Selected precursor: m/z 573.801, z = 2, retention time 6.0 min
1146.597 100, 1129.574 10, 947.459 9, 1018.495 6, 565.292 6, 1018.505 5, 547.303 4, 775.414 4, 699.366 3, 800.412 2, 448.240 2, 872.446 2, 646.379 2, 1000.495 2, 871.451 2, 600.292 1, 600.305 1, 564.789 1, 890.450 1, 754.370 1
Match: KAGDEVVTAEK [0.99]
Modifications: none | Molecular formula: C48H83N13O19 | Measured neutral mass: 1145.587 Da
What each peak is:
parent 1146.597
y9 947.459
parent-NH3(2+) 565.292
y10 1018.505
y5 547.303
y7 775.414
b7 699.366
b8 800.412
y4 448.240
y8-H2O 872.446
y6 646.379
b10 1000.495
b9 871.451
b6 600.305
parent-H2O(2+) 564.789
y8 890.450

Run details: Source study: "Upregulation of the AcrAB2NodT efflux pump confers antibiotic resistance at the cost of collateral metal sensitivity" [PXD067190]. The sample derives from Caulobacter vibrioides. The study asks what physiological cost comes from constitutive upregulation of the AcrAB2NodT efflux pump in a Caulobacter vibrioides tipR deletion mutant, which is sensitive to copper and other transition metals. Whole-cell proteomes of exponential-phase cultures, treated with copper for one hour, were analysed by LC-MS/MS. The sample: material: whole cells (total protein fraction). The proteins were cleaved with trypsin. The instrument was timsTOF Pro.